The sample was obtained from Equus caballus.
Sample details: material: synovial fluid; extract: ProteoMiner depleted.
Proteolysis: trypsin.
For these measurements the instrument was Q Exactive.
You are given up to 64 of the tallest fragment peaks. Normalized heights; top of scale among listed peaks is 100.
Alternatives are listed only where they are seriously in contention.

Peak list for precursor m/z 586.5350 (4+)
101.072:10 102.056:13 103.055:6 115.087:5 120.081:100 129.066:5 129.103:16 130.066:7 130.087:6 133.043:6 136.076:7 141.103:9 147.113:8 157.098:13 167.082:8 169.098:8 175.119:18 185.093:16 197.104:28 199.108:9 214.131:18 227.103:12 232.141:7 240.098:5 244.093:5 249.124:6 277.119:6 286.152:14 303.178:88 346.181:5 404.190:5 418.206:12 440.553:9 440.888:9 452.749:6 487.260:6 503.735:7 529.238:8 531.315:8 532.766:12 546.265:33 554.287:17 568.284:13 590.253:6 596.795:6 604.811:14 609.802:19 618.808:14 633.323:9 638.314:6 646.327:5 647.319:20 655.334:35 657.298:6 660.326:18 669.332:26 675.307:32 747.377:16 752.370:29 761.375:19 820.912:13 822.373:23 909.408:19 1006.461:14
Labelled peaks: [(175.119, "y1"), (303.178, "y2"), (418.206, "y3"), (546.265, "y4"), (675.307, "y5"), (822.373, "y6"), (909.408, "y7"), (1006.461, "y8"), (503.735, "y8^2+"), (214.131, "b2"), (452.749, "b8^2+"), (532.766, "b9^2+"), (568.284, "b10^2+"), (618.808, "b11^2+"), (669.332, "b12^2+"), (761.375, "b14^2+"), (286.152, "y2-NH3"), (529.238, "y4-NH3"), (657.298, "y5-H2O"), (197.104, "b2-NH3"), (609.802, "b11-H2O^2+"), (660.326, "b12-H2O^2+"), (752.370, "b14-H2O^2+"), (157.098, "int. PS-CO"), (167.082, "int. PS-H2O"), (185.093, "int. PS"), (199.108, "int. TP"), (244.093, "int. QD"), (249.124, "int. FE-CO"), (277.119, "int. FE"), (101.072, "imm(Q)"), (102.056, "imm(E)"), (120.081, "imm(F)"), (133.043, "imm(C(cam))")]
Peptide: GRPGPRPWC[+57.0215]ATTPSFEQDQR
Assignment confidence: firm
Modified residues: carbamidomethylation on C9
Chemical formula: C100H151N33O31S
Monoisotopic mass: 2342.0974 Da
Share of listed intensity explained: 70%
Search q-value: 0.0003
Protein match: Coagulation factor XII (F12, F7DGR1)
Position in protein: 65-84
Order not fixed by the main ion series: G1-R2, P3-W8